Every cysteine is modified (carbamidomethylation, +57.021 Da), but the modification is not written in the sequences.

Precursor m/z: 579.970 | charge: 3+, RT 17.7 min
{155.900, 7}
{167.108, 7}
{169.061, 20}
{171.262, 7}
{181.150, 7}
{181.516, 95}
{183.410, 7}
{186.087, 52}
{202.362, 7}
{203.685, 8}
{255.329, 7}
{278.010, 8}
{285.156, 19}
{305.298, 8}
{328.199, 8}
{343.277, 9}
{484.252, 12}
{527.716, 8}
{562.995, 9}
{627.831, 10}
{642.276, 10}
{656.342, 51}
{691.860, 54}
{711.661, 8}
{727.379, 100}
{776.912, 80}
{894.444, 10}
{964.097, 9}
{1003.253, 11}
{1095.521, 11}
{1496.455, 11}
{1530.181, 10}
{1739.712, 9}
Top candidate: GQVAAGGGAAARPGAEELR
Reliability: 90%
Close rivals: none
Mods: none
Elemental formula: C71H120N26O25
Theoretical neutral mass: 1736.8918 Da
Matched intensity: 58%
Backbone bonds with an ion: 5 of 18
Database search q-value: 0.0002
From protein: Tubulin--tyrosine ligase-like protein 9 (CHLRE_06g300250v5, A0A2K3DQX8)
Protein positions: 762-780
Neutral mass: 1736.888 Da
Order not fixed by the main ion series: G1-Q2, G7-R19
Assigned peaks:
{155.900, 7} [?]
{167.108, 7} [?]
{169.061, 20} [b2-NH3]
{171.262, 7} [?]
{181.150, 7} [?]
{181.516, 95} [?]
{183.410, 7} [?]
{186.087, 52} [b2]
{202.362, 7} [?]
{203.685, 8} [?]
{255.329, 7} [?]
{278.010, 8} [?]
{285.156, 19} [b3]
{305.298, 8} [?]
{328.199, 8} [?]
{343.277, 9} [?]
{484.252, 12} [b6]
{527.716, 8} [?]
{562.995, 9} [?]
{627.831, 10} [y13++]
{642.276, 10} [?]
{656.342, 51} [y14++]
{691.860, 54} [y15++]
{711.661, 8} [?]
{727.379, 100} [y16++]
{776.912, 80} [y17++]
{894.444, 10} [?]
{964.097, 9} [?]
{1003.253, 11} [?]
{1095.521, 11} [?]
{1496.455, 11} [?]
{1530.181, 10} [?]
{1739.712, 9} [?]

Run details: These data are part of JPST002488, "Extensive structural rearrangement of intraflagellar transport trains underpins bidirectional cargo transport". Organism: Chlamydomonas reinhardtii. Experimental condition: strain: CC-4422 (dhc1b-3, mt+); genotype: dhc1b-3 temperature-sensitive dynein-2 heavy chain mutant; material: cilia; treatment: 34 °C for 10 hours, in situ DSSO cross-linking; medium: Tris-acetate-phosphate (TAP); extract: DSSO cross-linked peptides, size exclusion chromatography fraction; fraction: SEC C4. Proteolytic enzyme: trypsin. The data come from Orbitrap Eclipse.